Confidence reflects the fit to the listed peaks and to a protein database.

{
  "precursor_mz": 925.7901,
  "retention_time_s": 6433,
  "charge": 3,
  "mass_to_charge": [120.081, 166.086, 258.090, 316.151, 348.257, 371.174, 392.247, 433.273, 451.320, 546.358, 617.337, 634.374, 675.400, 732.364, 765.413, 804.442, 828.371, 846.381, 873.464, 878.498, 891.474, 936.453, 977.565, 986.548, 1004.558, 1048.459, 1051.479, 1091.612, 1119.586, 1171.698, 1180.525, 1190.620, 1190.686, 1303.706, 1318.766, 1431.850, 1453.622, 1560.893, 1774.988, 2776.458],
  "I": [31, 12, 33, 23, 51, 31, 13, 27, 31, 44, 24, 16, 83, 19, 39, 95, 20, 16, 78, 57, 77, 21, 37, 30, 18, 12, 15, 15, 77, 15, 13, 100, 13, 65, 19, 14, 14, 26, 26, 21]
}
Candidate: (+304.21)-QLEESLDALPC(+57.02)LFGPSSMASTAF 90%
Calculated monoisotopic mass: 2774.3468 Da | Precursor mass error: +0.6 ppm | Intensity explained: 60% | Cleavages seen: 10 of 22 | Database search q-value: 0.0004 | Species: Rattus norvegicus | Precursor neutral mass: 2774.348 Da | Stretches of unproven order: P10-A22
Interpreted peaks:
166.086,y1
433.273,b1
546.358,b2
675.400,b3
804.442,b4
891.474,b5
1004.558,b6
1119.586,b7
1190.620,b8
1303.706,b9
873.464,b5-18
986.548,b6-18
258.090,int PC(+57.02)
316.151,int SLD
371.174,int LPC(+57.02)
120.081,immonium F

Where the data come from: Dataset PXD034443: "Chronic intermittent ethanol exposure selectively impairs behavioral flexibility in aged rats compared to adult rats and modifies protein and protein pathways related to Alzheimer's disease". The biological material was derived from Rattus norvegicus. Sample conditions: material: hippocampus; time: aged (70 weeks old at start); tmt mix: ethanol gavage and water gavage rats; fraction: 3. enzyme=trypsin. Which instrument? Q Exactive HF.